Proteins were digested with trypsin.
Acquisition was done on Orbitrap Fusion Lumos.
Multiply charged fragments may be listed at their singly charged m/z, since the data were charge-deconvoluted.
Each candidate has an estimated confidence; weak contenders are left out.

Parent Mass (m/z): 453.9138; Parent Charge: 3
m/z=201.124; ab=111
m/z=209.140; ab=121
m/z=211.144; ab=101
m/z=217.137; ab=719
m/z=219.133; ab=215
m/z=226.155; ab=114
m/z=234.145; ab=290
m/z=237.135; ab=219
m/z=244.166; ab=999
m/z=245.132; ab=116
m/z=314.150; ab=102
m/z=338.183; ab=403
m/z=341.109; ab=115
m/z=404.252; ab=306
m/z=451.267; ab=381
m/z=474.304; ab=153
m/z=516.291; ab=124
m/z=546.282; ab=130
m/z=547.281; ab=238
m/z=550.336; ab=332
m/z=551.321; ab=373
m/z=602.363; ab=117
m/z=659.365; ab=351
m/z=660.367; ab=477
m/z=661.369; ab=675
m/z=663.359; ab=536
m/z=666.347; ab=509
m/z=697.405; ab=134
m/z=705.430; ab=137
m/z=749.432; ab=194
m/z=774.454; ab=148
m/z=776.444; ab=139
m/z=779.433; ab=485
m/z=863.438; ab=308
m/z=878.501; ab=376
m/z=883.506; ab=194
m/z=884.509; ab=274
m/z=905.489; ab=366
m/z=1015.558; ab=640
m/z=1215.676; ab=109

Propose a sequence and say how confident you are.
{"GSTVHVIDFGLSK": "99%"}

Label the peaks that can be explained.
y2 234.145
internal-TVH 338.183
y4 404.252
y5 551.321
y6 666.347
y7 779.433
y8 878.501
y9 1015.558
y11 1215.676

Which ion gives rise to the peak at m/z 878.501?
The signal at m/z 878.501 corresponds to y8, namely the last 8 residues (VIDFGLSK), charge 1+.